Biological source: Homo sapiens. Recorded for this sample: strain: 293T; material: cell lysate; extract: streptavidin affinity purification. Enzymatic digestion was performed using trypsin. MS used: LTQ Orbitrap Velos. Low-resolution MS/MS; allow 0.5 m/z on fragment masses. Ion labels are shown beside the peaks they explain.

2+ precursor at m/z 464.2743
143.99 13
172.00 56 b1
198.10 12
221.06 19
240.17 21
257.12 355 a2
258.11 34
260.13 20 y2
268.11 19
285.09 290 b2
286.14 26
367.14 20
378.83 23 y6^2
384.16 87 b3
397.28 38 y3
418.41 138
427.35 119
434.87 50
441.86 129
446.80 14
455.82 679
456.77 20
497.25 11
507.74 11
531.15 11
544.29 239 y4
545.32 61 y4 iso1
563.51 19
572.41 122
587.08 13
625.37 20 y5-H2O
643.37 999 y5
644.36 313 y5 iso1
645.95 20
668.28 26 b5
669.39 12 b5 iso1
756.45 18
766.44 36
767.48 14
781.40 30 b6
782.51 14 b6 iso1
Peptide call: [+57.0215]-NLVFHLK
Posterior probability: 0.70
Not ruled out: none
Measured neutral mass: 926.534 Da